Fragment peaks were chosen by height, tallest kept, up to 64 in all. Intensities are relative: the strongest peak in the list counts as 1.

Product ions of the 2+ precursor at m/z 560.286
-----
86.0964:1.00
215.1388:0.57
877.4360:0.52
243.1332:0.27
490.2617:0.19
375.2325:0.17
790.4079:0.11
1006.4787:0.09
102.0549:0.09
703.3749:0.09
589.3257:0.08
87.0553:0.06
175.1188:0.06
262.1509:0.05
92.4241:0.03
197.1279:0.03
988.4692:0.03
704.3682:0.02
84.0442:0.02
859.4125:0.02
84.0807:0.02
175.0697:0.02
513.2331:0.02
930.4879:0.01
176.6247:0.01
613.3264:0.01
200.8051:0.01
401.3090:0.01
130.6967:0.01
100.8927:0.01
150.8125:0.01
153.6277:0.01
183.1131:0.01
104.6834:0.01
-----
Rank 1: LESSNVDLSR, 99%
PTMs: none; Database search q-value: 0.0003; From protein: Flagellar hook protein FlgE (flgE, P50610); Protein positions: 675-684; Observed mass: 1118.557 Da; Order taken from the database: none
Matched peaks:
m/z 84.0442: immonium E-H2O
m/z 86.0964: immonium L/I
m/z 87.0553: immonium N
m/z 102.0549: immonium E
m/z 175.0697: internal SS
m/z 175.1188: y1
m/z 215.1388: a2
m/z 243.1332: b2
m/z 262.1509: y2
m/z 375.2325: y3
m/z 490.2617: y4
m/z 513.2331: b5-H2O
m/z 589.3257: y5
m/z 703.3749: y6
m/z 790.4079: y7
m/z 877.4360: y8
m/z 988.4692: y9-H2O
m/z 1006.4787: y9

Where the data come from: Conditions of this sample: organism: Helicobacter pylori. Digestion was done with trypsin.